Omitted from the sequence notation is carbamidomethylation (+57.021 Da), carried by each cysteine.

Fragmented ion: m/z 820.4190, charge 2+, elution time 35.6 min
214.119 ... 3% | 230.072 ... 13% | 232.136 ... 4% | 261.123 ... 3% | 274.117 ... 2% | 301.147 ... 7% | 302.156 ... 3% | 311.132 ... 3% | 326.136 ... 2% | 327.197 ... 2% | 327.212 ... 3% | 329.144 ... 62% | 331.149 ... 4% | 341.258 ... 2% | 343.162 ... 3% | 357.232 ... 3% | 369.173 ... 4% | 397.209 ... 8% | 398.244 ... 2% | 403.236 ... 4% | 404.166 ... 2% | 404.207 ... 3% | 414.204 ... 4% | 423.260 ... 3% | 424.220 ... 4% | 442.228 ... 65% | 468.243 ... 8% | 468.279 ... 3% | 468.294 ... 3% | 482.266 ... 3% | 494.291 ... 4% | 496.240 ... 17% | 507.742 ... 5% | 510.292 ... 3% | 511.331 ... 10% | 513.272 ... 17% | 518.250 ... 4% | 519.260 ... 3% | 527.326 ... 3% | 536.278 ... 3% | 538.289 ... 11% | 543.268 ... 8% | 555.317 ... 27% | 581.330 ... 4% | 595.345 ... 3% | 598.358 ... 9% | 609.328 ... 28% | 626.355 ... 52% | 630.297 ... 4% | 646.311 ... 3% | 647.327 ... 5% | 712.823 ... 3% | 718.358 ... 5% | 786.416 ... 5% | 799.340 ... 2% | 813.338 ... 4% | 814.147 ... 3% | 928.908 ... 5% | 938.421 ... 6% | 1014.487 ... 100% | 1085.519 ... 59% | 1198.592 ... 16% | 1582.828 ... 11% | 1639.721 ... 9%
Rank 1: DNVLLAPEAAQDEVR
Certainty: 0.99
Formula: C69H114N20O26
Matched intensity: 69%
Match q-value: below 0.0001
Observed mass: 1638.823 Da
Order not shown by the fragments: D1-V3, P7-A10, E13-R15
Peak labels: 1014.487 = y9; 442.228 = b4; 329.144 = b3; 1085.519 = y10; 626.355 = b6; 609.328 = b6-NH3; 555.317 = b5; 1198.592 = y11; 538.289 = b5-NH3; 598.358 = a6; 543.268 = y10++; 301.147 = a3; 507.742 = y9++; 403.236 = y3; 518.250 = y4; 424.220 = b4-H2O; 369.173 = internal APEA; 214.119 = internal NV; 646.311 = y5; 311.132 = b3-H2O

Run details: Sample: Caulobacter vibrioides NA1000. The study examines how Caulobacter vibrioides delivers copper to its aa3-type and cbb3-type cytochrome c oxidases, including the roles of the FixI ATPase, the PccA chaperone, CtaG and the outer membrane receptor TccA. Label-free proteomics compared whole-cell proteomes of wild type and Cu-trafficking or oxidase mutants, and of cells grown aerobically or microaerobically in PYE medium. Sample conditions: strain: NA1000; material: whole cells. The digestion used trypsin. The data come from timsTOF Pro.